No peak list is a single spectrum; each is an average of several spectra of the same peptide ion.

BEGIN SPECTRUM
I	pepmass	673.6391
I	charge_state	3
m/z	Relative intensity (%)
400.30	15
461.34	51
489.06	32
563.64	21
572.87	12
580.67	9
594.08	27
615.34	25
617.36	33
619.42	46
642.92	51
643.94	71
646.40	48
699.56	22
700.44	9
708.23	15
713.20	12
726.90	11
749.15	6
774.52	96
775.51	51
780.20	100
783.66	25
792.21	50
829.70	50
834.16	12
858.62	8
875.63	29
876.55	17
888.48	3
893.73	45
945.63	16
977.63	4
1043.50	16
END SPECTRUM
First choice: GASTTAGSTT[+79.9663]GATTGANAVQSK
Assignment confidence: speculative
Competing matches: GASTTAGS[+79.9663]TTGATTGANAVQSK (speculative); GAS[+79.9663]TTAGSTTGATTGANAVQSK (speculative); GASTT[+79.9663]AGSTTGATTGANAVQSK (speculative)
Interpreted peaks for the first candidate:
  461.34 y4
  646.40 y6
  774.52 y8
  875.63 y9
  489.06 y10++
  1043.50 b12
  572.87 b13++
  780.20 b18++
  829.70 b19++
  893.73 b20++
  400.30 b5-H2O
  615.34 b8-H2O
  775.51 y8 M+1
  876.55 y9 M+1

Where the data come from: The sample comes from Plasmodium falciparum. Fragmentation = CID. MS2 resolution: low (0.5 m/z tolerance).